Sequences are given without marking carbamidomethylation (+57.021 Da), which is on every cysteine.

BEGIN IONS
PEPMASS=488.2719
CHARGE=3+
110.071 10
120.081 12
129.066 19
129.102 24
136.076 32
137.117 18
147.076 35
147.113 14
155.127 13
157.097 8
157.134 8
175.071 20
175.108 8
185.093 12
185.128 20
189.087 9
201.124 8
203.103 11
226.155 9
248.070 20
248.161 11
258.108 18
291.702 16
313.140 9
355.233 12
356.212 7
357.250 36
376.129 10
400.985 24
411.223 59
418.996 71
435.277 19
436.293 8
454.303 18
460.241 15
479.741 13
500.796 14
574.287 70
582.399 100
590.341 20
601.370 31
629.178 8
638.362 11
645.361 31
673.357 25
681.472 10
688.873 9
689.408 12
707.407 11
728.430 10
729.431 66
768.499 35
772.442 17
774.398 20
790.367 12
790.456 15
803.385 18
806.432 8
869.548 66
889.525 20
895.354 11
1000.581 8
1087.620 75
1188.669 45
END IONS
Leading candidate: K[Label:13C(6)15N(2)]VQPEVTVYPER[Label:13C(6)15N(4)] 0.99
PTMs: a heavy SILAC label on K1 and a heavy SILAC label on R12 | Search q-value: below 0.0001 | Organism: Homo sapiens | Stretches of unproven order: K1-E5, P10-E11
Peak annotations: 185.128 -> y1+ | 411.223 -> y3+ | 574.287 -> y4+ | 673.357 -> y5+ | 774.398 -> y6+ | 590.341 -> b5+ | 689.408 -> b6+ | 790.456 -> b7+ | 889.525 -> b8+ | 772.442 -> b7-H2O+ | 136.076 -> imm. Y

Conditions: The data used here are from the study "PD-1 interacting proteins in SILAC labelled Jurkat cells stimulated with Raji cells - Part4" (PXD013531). Organism: Homo sapiens. Experimental condition: strain: Jurkat T cells with heavy-labelled Raji B cells; material: PD-1-OST affinity-purified complexes from cell lysate; extract: Strep-Tactin affinity purification. The sample was digested using trypsin. Instrument of acquisition: Orbitrap Fusion Lumos. The software merged each recognised isotope cluster into one peak at charge 1.